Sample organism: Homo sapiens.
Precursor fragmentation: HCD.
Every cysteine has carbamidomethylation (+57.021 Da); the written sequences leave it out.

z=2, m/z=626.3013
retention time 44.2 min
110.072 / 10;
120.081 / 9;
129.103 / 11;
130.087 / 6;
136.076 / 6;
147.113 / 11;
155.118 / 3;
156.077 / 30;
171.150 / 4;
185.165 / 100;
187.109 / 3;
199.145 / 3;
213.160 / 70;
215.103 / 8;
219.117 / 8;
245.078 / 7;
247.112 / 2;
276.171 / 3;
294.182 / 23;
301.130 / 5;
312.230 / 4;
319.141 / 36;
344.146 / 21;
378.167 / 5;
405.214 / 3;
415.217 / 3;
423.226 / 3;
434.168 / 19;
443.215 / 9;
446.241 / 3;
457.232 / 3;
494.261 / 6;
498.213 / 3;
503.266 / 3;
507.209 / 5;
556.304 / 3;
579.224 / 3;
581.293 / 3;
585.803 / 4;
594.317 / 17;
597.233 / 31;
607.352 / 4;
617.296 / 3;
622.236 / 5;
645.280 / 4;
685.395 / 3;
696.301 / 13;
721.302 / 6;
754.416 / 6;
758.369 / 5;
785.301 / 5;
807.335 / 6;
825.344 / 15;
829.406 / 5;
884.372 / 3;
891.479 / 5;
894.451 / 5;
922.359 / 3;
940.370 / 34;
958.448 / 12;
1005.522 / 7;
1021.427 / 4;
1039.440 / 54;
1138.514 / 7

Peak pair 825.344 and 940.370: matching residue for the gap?
The difference is 115.026, which corresponds to aspartate (D), residue mass 115.027.

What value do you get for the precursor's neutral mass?
With 1.00728 as the proton mass, (m/z − 1.00728) × 2 = 1250.588 Da.

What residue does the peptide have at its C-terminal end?
H (histidine).

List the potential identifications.
IVVDEVYDYH
Assignment confidence: 99%
Runners-up: none close

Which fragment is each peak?
185.165 is a2, 213.160 is b2, 1039.440 is y8, 319.141 is y2, 940.370 is y7, 597.233 is y4, 156.077 is y1, 344.146 is int. VDE, 434.168 is y3, 825.344 is y6, 696.301 is y5, 110.072 is Imm-H, 443.215 is int. VVDE, 215.103 is int. VD, 245.078 is int. DE, 1138.514 is y9, 136.076 is Imm-Y, 807.335 is y6-18, 301.130 is y2-18, 378.167 is int. VYD, 507.209 is int. DEVY, 1021.427 is y8-18, 312.230 is b3, 171.150 is int. VV-28, 187.109 is int. VD-28, 922.359 is y7-18, 617.296 is p-18^2, 556.304 is b5, 199.145 is int. VV, 579.224 is y4-18

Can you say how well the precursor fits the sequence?
Expected m/z 626.2982; deviation +4.9 ppm.

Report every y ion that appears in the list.
y1, y2, y3, y4, y5, y6, y7, y8 and y9.

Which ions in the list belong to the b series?
b2, b3 and b5.